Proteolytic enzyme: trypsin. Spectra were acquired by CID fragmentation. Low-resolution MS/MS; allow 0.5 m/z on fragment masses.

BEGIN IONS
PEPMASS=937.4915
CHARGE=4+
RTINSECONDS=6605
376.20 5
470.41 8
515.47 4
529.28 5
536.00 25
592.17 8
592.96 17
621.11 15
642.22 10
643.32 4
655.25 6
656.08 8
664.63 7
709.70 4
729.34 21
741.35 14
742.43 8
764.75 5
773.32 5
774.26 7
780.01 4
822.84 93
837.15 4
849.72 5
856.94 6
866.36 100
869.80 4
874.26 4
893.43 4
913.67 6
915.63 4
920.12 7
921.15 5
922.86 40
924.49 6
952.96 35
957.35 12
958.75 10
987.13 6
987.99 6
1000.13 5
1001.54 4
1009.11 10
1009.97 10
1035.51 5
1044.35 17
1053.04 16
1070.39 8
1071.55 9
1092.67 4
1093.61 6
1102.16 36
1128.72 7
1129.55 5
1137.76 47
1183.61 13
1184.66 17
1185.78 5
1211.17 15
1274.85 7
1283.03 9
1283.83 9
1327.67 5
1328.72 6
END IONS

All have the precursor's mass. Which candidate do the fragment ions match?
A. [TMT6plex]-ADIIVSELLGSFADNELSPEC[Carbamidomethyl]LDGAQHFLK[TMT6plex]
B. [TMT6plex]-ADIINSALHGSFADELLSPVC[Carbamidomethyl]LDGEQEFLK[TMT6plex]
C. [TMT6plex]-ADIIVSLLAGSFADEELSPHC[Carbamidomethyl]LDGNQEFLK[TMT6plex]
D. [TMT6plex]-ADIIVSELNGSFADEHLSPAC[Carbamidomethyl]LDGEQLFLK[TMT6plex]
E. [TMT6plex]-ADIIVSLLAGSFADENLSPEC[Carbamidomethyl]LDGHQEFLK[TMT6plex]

The answer is A. Looking at matched b and y ions, we get 20 for A, 6 for B, 9 for C, 10 for D and 10 for E.

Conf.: 0.99
Peaks accounted for:
- 376.20: y(1)
- 773.32: y(4)
- 822.84: y(12)²⁺
- 866.36: y(13)²⁺
- 922.86: y(14)²⁺
- 987.13: y(15)²⁺
- 1044.35: y(16)²⁺
- 1283.03: y(21)²⁺
- 529.28: b(3)
- 642.22: b(4)
- 741.35: b(5)
- 957.35: b(7)
- 1070.39: b(8)
- 1183.61: b(9)
- 1327.67: b(11)
- 952.96: b(16)²⁺
- 1009.11: b(17)²⁺
- 1053.04: b(18)²⁺
- 643.32: b(4)+i
- 742.43: b(5)+i